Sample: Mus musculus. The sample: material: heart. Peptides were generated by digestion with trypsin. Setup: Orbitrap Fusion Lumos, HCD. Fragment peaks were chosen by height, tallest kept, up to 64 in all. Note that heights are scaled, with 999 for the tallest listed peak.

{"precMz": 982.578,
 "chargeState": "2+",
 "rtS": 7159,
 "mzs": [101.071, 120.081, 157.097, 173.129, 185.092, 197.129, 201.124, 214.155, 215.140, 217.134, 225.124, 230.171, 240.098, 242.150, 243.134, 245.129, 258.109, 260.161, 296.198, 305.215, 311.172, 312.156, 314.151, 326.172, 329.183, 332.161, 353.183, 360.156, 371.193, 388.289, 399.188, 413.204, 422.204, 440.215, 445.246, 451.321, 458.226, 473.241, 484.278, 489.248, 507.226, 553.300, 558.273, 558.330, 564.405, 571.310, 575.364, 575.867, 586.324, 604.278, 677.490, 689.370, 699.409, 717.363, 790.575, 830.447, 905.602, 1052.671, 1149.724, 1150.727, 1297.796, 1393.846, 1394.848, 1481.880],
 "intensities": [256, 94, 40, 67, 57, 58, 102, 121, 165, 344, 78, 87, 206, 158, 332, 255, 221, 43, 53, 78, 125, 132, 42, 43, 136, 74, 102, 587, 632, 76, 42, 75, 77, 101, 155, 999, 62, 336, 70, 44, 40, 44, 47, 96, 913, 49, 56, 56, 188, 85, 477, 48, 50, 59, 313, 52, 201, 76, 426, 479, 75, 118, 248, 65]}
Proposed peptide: IEQLSPFPFDLLLK[TMTpro]
Reliability: confident, 99%
Molecular formula: C89[13C]7H151N17[15N]2O24 | Calculated monoisotopic mass: 1963.1355 Da | Bonds covered: 11 of 13 | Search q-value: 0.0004 | Protein: 2-oxoglutarate dehydrogenase complex component E1 (Ogdh, Q60597) | Measured neutral mass: 1963.141 Da
Marked peaks:
- 101.071: Q immonium
- 120.081: F immonium
- 157.097: internal SP-CO
- 173.129: internal LS-CO
- 185.092: internal SP
- 201.124: internal LS
- 214.155: internal QL-CO
- 215.140: a2+
- 217.134: internal PF-CO
- 225.124: b2-H2O+
- 240.098: internal EQ-H2O
- 242.150: internal QL
- 243.134: b2+
- 245.129: internal PF
- 258.109: internal EQ
- 305.215: tag ion
- 311.172: internal QLS-H2O
- 314.151: internal SPF-H2O
- 329.183: internal QLS
- 332.161: internal SPF
- 353.183: b3-H2O+
- 360.156: internal PFD
- 371.193: b3+
- 445.246: internal LSPF
- 451.321: y1+
- 458.226: internal EQLS
- 473.241: internal PFDL
- 484.278: b4+
- 489.248: internal PFPF
- 507.226: internal FPFD
- 553.300: b5-H2O+
- 564.405: y2+
- 571.310: b5+
- 575.364: y7++
- 575.867: y7++ 13C
- 586.324: internal PFDLL
- 604.278: internal PFPFD
- 677.490: y3+
- 699.409: internal PFDLLL
- 717.363: internal PFPFDL
- 790.575: y4+
- 905.602: y5+
- 1052.671: y6+
- 1149.724: y7+
- 1150.727: y7+ 13C
- 1393.846: y9+